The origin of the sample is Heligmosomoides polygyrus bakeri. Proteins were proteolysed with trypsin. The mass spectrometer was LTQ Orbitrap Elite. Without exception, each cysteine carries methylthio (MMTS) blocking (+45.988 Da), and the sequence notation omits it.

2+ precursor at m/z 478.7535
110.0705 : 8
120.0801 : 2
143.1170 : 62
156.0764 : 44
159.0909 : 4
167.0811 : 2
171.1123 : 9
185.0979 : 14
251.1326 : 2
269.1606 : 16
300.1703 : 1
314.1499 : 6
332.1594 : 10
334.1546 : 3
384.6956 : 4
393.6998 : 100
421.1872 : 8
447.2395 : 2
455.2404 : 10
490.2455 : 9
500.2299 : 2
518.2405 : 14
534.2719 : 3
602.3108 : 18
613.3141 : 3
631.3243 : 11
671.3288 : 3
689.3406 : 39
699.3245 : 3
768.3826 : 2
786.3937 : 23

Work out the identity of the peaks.
y6++	393.6998
a2	143.1170
y1	156.0764
y5	689.3406
y6	786.3937
y4	602.3108
y2	269.1606
int. PSFW	518.2405
int. PSFWL	631.3243
int. PSF	332.1594
y3	455.2404
b2	171.1123
int. SFW	421.1872
imm. H	110.0705
int. PSF-H2O	314.1499
imm. W	159.0909
y6-H2O++	384.6956
int. FW	334.1546
y5-H2O	671.3288
int. SFWL	534.2719
imm. F	120.0801
y6-H2O	768.3826
int. FWL	447.2395
int. WL	300.1703

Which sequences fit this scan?
GIPSFWLH
Assignment confidence: 99%
Close rivals: nothing close

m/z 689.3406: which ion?
The peak at m/z 689.3406 comes from y5, that is, the last 5 residues (SFWLH), charge 1+.

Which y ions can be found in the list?
y1, y2, y3, y4, y5 and y6.